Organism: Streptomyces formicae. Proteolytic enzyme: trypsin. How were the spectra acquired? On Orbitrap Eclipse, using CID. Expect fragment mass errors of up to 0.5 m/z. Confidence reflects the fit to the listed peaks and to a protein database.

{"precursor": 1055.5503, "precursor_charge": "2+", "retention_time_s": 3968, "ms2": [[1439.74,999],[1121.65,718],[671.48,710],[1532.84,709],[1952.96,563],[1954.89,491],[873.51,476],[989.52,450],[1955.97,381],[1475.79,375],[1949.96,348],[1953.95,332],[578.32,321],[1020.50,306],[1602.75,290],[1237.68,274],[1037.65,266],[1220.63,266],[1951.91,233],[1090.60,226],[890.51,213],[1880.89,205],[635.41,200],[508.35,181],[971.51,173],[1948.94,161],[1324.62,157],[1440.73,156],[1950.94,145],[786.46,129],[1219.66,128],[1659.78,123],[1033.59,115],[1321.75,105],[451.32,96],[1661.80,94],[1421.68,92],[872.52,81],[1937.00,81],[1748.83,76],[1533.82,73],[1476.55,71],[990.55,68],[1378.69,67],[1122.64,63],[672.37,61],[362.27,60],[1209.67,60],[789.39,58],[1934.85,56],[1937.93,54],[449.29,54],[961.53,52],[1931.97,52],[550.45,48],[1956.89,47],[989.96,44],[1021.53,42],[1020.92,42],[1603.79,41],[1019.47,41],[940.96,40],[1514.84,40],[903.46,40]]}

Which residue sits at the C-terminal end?
K = lysine.

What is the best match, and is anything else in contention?
[TMTpro]-GSEGPGTVTFSDYGK[TMTpro]
Match confidence: confident, 99%
Competing matches: n/a

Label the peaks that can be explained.
1439.74: b12 | 1121.65: y7 | 671.48: y3 | 1532.84: y12 | 873.51: y5 | 989.52: b8 | 1475.79: y11 | 578.32: b3 | 1020.50: y6 | 1602.75: b13 | 1237.68: b10 | 1220.63: y8 | 1090.60: b9 | 890.51: b7 | 635.41: b4 | 508.35: y2 | 971.51: b8-H2O | 1324.62: b11 | 1440.73: b12 M+1 | 786.46: y4 | 1219.66: b10-H2O | 1659.78: b14 | 1321.75: y9 | 451.32: y1 | 1661.80: y13 | 1421.68: b12-H2O | 872.52: b7-H2O | 1748.83: y14 | 1533.82: y12 M+1 | 1378.69: y10 | 1122.64: y7 M+1 | 672.37: y3 M+1 | 362.27: b1 | 1209.67: a10 | 789.39: b6 | 449.29: b2 | 961.53: a8 | 550.45: a3 | 1603.79: b13 M+1 | 1514.84: y12-H2O

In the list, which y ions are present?
y1, y2, y3, y4, y5, y6, y7, y8, y9, y10, y11, y12, y13 and y14.

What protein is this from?
Putative lipoprotein (KY5_5303, A0A291QF37), residues 198 to 212.

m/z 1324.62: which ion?
At m/z 1324.62: b11, corresponding to the first 11 residues (GSEGPGTVTFS), charge 1+.

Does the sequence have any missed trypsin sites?
No.